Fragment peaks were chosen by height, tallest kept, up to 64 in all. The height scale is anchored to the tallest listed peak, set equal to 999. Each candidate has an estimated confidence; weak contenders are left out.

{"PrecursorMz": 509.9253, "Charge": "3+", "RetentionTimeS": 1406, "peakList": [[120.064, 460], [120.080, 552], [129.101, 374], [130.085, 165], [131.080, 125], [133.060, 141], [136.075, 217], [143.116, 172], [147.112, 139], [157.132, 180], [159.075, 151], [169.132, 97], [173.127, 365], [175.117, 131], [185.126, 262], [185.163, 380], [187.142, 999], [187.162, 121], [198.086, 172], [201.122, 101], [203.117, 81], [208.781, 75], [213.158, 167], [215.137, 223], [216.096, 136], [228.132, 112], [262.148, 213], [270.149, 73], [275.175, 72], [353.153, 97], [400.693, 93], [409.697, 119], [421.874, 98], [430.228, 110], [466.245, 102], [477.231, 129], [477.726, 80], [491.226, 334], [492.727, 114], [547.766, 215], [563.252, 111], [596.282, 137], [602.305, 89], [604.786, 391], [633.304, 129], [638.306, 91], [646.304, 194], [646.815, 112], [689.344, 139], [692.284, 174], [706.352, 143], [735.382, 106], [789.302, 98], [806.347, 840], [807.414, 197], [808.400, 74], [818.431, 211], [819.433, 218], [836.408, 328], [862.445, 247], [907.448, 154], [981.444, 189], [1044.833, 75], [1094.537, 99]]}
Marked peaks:
120.06: y1
216.10: b2
353.15: b3
409.70: b8++
981.44: b9
491.23: b9++
1094.54: b10
547.77: b10++
604.79: b11++
201.12: y2-H2O
198.09: b2-H2O
400.69: b8-H2O++
596.28: b11-NH3++
646.30: b12-H2O++
136.08: Y immonium
Candidates, best first:
* TNHIGHTGYLNTVT | 99%
Mods: none
Monoisotopic mass: 1526.7478 Da
Error: +4.1 ppm
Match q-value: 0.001
Protein: Small ribosomal subunit protein RACK1 (RACK1, P63244)
Protein positions: 186-199
Peptide ends: one end was not made by the enzyme
Stretches of unproven order: T1-N2, I4-G8, T12-V13

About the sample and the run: Peptides were produced with trypsin as the protease. The instrument in this experiment was Orbitrap Exploris 480; ions were fragmented by HCD.